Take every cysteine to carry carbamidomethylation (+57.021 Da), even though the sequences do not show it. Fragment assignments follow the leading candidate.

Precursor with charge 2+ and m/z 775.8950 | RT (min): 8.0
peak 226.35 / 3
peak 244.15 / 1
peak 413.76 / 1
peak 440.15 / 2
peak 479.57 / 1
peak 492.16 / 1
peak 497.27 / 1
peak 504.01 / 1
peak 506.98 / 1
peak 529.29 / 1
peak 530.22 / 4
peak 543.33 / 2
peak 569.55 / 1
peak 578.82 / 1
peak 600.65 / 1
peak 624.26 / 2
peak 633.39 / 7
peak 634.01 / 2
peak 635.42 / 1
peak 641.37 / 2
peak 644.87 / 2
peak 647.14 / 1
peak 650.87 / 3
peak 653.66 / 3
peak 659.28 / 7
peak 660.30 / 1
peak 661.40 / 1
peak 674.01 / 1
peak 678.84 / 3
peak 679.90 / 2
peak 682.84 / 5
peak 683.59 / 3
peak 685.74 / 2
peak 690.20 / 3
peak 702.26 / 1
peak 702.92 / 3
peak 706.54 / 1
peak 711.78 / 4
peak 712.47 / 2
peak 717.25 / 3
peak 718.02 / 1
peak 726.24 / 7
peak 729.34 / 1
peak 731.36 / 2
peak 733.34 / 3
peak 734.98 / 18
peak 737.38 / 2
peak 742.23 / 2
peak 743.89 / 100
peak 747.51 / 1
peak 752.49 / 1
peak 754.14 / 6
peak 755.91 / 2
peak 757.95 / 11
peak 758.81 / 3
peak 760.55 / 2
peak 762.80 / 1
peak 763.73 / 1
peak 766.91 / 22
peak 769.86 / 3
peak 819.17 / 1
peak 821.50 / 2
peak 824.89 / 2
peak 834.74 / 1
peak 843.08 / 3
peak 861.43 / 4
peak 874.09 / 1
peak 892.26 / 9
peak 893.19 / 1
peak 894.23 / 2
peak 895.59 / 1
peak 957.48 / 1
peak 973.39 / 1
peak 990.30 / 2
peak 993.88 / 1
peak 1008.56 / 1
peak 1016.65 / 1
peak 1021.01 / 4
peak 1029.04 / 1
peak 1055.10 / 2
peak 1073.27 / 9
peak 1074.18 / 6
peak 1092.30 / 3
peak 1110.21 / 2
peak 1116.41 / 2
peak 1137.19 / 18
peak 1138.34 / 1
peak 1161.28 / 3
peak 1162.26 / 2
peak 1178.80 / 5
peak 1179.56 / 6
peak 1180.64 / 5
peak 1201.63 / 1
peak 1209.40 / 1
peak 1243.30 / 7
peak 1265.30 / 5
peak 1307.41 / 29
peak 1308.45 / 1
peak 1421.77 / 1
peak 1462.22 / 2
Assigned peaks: 530.22 (y5); 659.28 (y6); 861.43 (y8); 990.30 (y9); 1137.19 (y10); 633.39 (y11²⁺); 682.84 (y12²⁺); 726.24 (y13²⁺); 690.20 (b6); 892.26 (b8); 1092.30 (b10); 1179.56 (b11); 1307.41 (b12); 641.37 (y6-H2O); 1161.28 (b11-H2O); 766.91 (p-H2O²⁺); 660.30 (y6 13C); 893.19 (b8 13C); 1138.34 (y10 13C); 1180.64 (b11 13C); 1308.45 (b12 13C)
Proposed peptide: VSVKM[+15.9949]ESDEASKPK
Confidence in the match: almost certain
Not ruled out: none
Elemental formula: C64H111N17O25S | Cleavages seen: 11 of 13 | Protein: ATP-dependent RNA helicase DbpA (dbpA, A0A2T5IB93) | Stretches of unproven order: S7-D8, P13-K14

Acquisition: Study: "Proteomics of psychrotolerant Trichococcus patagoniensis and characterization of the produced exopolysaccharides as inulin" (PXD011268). The material is from Trichococcus patagoniensis. Sample conditions: strain: DSM 18806T; material: cells; treatment: growth at 0 °C; extract: French press lysate, in-gel tryptic digest; fraction: gel slice b. Peptides were produced with trypsin as the protease. Fragmentation: CID; instrument: LTQ Orbitrap. Fragment m/z values are accurate only to about 0.5.